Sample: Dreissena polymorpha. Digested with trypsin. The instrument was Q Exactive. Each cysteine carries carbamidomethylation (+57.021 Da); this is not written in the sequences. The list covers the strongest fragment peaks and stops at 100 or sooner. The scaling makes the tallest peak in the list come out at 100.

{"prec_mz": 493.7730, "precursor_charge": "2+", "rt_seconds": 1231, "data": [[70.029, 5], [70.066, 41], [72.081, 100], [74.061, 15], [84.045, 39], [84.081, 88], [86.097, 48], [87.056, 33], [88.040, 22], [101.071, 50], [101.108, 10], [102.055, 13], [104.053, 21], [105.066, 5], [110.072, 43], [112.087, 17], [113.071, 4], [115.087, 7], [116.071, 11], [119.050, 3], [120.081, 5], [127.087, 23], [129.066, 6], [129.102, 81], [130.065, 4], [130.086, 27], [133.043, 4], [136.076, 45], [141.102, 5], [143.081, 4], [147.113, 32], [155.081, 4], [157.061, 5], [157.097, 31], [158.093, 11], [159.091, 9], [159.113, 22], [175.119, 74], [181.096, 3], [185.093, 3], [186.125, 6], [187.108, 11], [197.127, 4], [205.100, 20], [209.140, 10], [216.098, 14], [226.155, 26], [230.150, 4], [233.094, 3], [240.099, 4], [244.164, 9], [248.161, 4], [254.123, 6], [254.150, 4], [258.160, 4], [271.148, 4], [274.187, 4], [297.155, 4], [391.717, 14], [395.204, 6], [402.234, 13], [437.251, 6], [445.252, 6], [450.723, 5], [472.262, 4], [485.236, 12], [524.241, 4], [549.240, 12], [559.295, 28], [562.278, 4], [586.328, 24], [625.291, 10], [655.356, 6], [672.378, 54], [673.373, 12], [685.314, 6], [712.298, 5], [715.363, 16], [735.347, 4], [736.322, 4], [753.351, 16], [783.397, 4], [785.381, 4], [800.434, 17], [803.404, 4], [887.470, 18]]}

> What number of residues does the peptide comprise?
Number of residues: 9.

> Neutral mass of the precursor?
Take the m/z, subtract 1.00728, multiply what remains by 2, and you get 985.531 Da.

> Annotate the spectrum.
y1	175.119
y2	274.187
y4	445.252
y5	559.295
y6	672.378
y7	800.434
y8	887.470
b2	187.108
y1-NH3	158.093
y6-NH3	655.356
b3-H2O	297.155
a2	159.113
V immonium	72.081
Q-NH3 immonium	84.045
L/I immonium	86.097
N immonium	87.056
Q immonium	101.071
R-NH3 immonium	112.087

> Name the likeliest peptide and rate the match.
VSQLNNGVR [very high, 99%]

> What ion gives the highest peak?
m/z 72.081 is identified as V immonium, representing the immonium ion of valine.

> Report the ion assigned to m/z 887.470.
m/z 887.470 is assigned as y8, that is, the last 8 residues (SQLNNGVR), charge 1+.